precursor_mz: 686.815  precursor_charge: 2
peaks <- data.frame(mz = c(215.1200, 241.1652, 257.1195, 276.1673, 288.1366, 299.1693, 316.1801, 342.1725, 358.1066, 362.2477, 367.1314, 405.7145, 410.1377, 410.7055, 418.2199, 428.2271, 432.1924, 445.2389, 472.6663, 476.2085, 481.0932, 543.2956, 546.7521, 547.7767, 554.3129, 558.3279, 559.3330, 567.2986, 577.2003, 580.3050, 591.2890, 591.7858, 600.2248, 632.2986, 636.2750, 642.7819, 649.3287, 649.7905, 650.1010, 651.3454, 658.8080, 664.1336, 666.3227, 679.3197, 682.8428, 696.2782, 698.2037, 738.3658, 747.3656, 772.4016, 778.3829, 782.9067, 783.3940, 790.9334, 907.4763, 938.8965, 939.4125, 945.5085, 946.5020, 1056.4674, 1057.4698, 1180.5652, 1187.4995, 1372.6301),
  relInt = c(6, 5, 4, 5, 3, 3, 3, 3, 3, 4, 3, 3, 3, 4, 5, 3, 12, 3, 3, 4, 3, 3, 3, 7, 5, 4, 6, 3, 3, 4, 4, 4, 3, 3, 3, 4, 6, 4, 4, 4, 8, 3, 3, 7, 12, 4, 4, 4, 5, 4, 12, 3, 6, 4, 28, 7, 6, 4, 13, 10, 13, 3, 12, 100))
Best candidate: GKMDYEMLETR - very high, 99%
Molecular formula: C57H93N15O20S2
Monoisotopic mass: 1371.6163 Da
Explained intensity: 38%
Bonds covered: 6 of 10
Protein: 2-hydroxychromene-2-carboxylate isomerase (CCNA_00680, A0A0H3C7J7)
Residues the ladder does not order: G1-K2, M7-E9, T10-R11
Marked peaks:
  276.17 y2
  649.33 y5
  778.38 y6
  1056.47 y8
  1187.50 y9
  432.19 b4
  632.30 y5-17
  649.79 y10-17^2+
  476.21 b8-17^2+
  1372.63 precursor

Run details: The sample was prepared from Caulobacter vibrioides NA1000. Sample conditions: strain: NA1000; medium: PYE. Digestion: trypsin. These spectra were measured on timsTOF Pro.